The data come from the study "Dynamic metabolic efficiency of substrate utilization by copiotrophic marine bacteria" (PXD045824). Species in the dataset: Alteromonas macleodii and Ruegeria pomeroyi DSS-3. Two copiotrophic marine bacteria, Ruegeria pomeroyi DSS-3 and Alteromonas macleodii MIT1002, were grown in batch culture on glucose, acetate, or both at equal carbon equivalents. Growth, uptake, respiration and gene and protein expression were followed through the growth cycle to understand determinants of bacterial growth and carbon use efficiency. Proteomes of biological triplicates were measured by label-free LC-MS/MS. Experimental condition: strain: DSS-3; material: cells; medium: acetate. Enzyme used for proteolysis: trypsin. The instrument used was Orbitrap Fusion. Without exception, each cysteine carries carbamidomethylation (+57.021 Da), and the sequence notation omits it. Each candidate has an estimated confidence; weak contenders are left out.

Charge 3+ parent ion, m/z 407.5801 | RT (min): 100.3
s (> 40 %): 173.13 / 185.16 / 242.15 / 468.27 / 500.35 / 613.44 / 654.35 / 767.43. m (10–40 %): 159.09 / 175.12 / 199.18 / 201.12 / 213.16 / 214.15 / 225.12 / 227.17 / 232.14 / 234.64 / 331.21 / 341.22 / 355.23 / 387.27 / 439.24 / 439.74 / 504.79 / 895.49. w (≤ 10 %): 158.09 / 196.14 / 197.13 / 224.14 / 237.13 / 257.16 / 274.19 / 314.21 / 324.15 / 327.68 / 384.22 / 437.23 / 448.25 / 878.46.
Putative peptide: IVIQLWHVGR, confident, 99%
Mods: none | Molecular formula: C58H93N17O12 | Measured neutral mass: 1219.718 Da
Assignments: a2 = 185.16; y6 = 767.43; y5 = 654.35; y4 = 468.27; IQ internal = 242.15; y7-NH3^2 = 439.74; y3 = 331.21; b2 = 213.16; y1 = 175.12; y7 = 895.49; y2 = 232.14; imm. W = 159.09; y4^2 = 234.64; IQ-CO internal = 214.15; y8^2 = 504.79; IQL internal = 355.23; VIQ internal = 341.22; y7-NH3 = 878.46; y5^2 = 327.68; WH internal = 324.15; LWH internal = 437.23; y7^2 = 448.25; HV internal = 237.13; y6^2 = 384.22; y1-NH3 = 158.09